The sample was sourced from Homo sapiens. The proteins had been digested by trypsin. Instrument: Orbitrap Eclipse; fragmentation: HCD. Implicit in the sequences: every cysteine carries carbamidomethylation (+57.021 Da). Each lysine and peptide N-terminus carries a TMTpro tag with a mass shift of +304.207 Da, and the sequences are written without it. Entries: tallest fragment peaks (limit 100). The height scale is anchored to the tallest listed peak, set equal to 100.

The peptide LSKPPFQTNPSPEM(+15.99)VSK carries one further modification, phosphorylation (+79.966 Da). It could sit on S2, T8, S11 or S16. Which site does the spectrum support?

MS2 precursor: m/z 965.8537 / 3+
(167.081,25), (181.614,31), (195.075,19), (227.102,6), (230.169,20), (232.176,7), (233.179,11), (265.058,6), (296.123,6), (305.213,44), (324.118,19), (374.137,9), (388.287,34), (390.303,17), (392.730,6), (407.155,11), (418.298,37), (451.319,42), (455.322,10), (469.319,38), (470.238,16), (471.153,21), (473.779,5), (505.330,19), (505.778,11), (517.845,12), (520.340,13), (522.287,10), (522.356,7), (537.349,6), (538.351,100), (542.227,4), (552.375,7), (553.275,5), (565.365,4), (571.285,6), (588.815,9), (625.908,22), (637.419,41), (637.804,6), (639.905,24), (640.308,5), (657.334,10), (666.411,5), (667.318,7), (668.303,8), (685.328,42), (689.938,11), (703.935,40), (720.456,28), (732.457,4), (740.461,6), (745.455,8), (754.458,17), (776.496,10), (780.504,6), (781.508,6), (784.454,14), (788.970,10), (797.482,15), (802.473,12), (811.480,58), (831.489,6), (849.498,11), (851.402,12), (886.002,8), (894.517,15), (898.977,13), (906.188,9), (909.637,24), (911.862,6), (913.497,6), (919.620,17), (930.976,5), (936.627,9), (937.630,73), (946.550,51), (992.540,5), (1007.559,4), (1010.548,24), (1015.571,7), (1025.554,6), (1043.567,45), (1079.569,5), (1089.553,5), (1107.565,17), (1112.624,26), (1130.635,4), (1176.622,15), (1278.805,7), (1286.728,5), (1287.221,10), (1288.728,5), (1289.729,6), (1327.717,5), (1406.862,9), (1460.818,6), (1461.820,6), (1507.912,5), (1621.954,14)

The site of modification is S11; the peptide is LSKPPFQTNPS(+79.97)PEM(+15.99)VSK. Placement on S11 fits b8++ at 754.458, b9++ at 811.480 and b9+ at 1621.954; placement on T8 does not. The observation of y2+ at 538.351, y3+ at 637.419 and y6+ at 1010.548 is consistent with S11 and inconsistent with S16. Take b7++ at 703.935, b9++ at 811.480 and b3+ at 937.630: this evidence fits S11 and not S2.

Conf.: secure
Marked peaks: internal PE at 227.102 | internal PS(+79.97) at 265.058 | cleaved tag at 305.213 | internal PEM(+15.99) at 374.137 | a1+ at 390.303 | y4++ at 392.730 | b1+ at 418.298 | y1+ at 451.319 | b3++ at 469.319 | internal PPFQ at 470.238 | y6-CH4SO++ at 473.779 | b2+ at 505.330 | y6++ at 505.778 | b4++ at 517.845 | y2-H2O+ at 520.340 | y2+ at 538.351 | internal PPFQT at 571.285 | y8-H3PO4++ at 588.815 | y3+ at 637.419 | y8++ at 637.804 | b6++ at 639.905 | internal PPFQTN at 685.328 | b7++ at 703.935 | y4-CH4SO+ at 720.456 | b8-H2O++ at 745.455 | b8++ at 754.458 | y4+ at 784.454 | b9-H2O++ at 802.473 | b9++ at 811.480 | y5-CH4SO+ at 849.498 | b11-H3PO4++ at 894.517 | a3+ at 909.637 | y5+ at 913.497 | b3-H2O+ at 919.620 | y14-H3PO4++ at 930.976 | b3+ at 937.630 | y6-CH4SO+ at 946.550 | y6-H2O+ at 992.540 | b13-H3PO4++ at 1007.559 | y6+ at 1010.548 | y7-H3PO4+ at 1079.569 | y8-H3PO4+ at 1176.622 | b6+ at 1278.805 | b7+ at 1406.862 | b8+ at 1507.912 | b9+ at 1621.954